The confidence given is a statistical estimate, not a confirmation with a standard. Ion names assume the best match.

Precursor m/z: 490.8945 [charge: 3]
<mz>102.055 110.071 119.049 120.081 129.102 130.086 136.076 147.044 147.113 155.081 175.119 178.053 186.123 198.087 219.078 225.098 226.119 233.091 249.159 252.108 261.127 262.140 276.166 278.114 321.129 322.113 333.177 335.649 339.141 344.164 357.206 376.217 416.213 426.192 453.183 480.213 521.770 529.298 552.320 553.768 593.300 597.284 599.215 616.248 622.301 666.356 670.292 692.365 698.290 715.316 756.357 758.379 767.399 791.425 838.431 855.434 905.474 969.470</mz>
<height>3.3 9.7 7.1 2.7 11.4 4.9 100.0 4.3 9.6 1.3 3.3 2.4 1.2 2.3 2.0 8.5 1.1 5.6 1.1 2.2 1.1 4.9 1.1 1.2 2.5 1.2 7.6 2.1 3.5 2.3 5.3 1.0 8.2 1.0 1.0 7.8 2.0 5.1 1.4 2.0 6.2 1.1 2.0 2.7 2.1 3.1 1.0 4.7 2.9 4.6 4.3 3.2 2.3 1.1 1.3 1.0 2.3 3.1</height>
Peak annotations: 147.113 y_1, 262.140 y_2, 333.177 y_3, 480.213 y_4, 593.300 y_5, 756.357 y_6, 855.434 y_7, 969.470 y_8, 553.768 y_9²⁺, 597.284 y_10²⁺, 278.114 b_2, 616.248 b_5, 715.316 b_6, 129.102 y_1-H2O, 130.086 y_1-NH3, 416.213 y_4-CH4SO, 529.298 y_5-CH4SO, 692.365 y_6-CH4SO, 791.425 y_7-CH4SO, 905.474 y_8-CH4SO, 521.770 y_9-CH4SO²⁺, 599.215 b_5-NH3, 698.290 b_6-NH3, 219.078 internal M[Oxidation]A, 225.098 internal SH, 252.108 internal HN, 261.127 internal IM[Oxidation], 321.129 internal NSH-H2O, 339.141 internal NSH, 453.183 internal NSHN, 110.071 imm H, 136.076 imm Y
Potential peptides:
- YNSHNVYIM[Oxidation]ADK [0.99]
Mods: oxidation on M9; Intensity explained: 78%; Bond coverage: 10 of 11; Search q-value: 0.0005; Protein: Green fluorescent protein (GFP, P42212); Protein positions: 145-156; Species: Aequorea victoria; Neutral mass: 1469.662 Da

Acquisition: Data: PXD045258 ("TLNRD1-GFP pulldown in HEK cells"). The material is from Homo sapiens. Sample conditions: strain: HEK293T; material: cell lysate; genotype: transient expression of GFP; treatment: GFP bait (control); medium: DMEM with 10% fetal bovine serum; extract: GFP-Trap pulldown. Digested with trypsin. Run on Orbitrap Fusion Lumos, fragmented with HCD.